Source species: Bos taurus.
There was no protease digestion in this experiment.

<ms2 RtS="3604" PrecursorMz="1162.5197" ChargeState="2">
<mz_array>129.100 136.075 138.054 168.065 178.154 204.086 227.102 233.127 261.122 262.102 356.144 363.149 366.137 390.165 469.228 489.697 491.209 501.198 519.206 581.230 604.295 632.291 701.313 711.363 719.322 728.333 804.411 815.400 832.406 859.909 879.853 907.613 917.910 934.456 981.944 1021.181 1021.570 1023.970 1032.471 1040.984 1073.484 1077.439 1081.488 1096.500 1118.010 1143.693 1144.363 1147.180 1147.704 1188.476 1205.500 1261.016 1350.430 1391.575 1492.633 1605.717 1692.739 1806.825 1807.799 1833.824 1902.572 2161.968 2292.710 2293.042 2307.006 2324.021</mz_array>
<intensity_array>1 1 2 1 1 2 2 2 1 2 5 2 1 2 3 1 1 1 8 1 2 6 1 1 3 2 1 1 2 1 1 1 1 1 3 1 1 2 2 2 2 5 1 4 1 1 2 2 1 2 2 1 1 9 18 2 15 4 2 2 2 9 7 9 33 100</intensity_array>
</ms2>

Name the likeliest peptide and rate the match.
YPEEISLTWQREGEDQTQD, 99%

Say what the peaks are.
[(2324.021, "precursor"), (1492.633, "y12"), (1692.739, "y14"), (1391.575, "y11"), (519.206, "b4"), (632.291, "b5"), (356.144, "internal-PEE"), (1077.439, "y9"), (469.228, "internal-PEEI"), (719.322, "b6"), (1833.824, "b15"), (604.295, "a5"), (1205.500, "y10"), (390.165, "b3"), (832.406, "b7"), (262.102, "y2"), (1188.476, "y10-NH3"), (363.149, "y3"), (233.127, "a2"), (1605.717, "y13"), (501.198, "b4-H2O"), (261.122, "b2"), (701.313, "b6-H2O"), (804.411, "a7"), (491.209, "y4"), (859.909, "b14(2+)"), (136.075, "Y immonium")]

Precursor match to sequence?
Error in ppm: +0.3 (calculated m/z 1162.5193).

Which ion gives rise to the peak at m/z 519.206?
The peak at m/z 519.206 is the ion b4, which here means the first 4 residues (YPEE), charge 1+.